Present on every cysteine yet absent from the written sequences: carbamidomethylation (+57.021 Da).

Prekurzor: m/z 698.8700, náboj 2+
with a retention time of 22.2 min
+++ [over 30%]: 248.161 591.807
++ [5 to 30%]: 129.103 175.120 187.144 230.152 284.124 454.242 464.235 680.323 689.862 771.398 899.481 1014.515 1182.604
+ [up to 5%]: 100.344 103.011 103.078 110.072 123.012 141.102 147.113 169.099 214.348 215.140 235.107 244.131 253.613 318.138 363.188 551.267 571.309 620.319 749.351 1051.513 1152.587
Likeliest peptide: LTPADKAEHMKR
ID confidence: 99%
Modifications: none | Molecular formula: C59H101N19O18S | Calculated mass: 1395.7293 Da | Intensity explained: 59% | Bond coverage: 6 of 11 | Protein match: Lipid droplet-regulating VLDL assembly factor AUP1 (AUP1, Q9Y679) | Protein positions: 259-270 | Organism: Homo sapiens | Observed mass: 1395.725 Da
Peak annotations:
  175.120 y1+
  571.309 y4+
  771.398 y6+
  899.481 y7+
  1014.515 y8+
  1182.604 y10+
  591.807 y10++
  215.140 b2+
  187.144 a2+
  689.862 precursor-H2O++
  141.102 int. PA-CO
  169.099 int. PA
  244.131 int. DK
  284.124 int. PAD
  110.072 Imm-H

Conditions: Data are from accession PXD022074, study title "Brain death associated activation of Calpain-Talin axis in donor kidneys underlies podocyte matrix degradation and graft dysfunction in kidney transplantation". Sample species: Homo sapiens. Conditions of this sample: run type: fraction series; material: kidney cortex biopsy, pooled; fraction: gel slice 15. Protein digestion was performed with trypsin. Instrument | Q Exactive HF.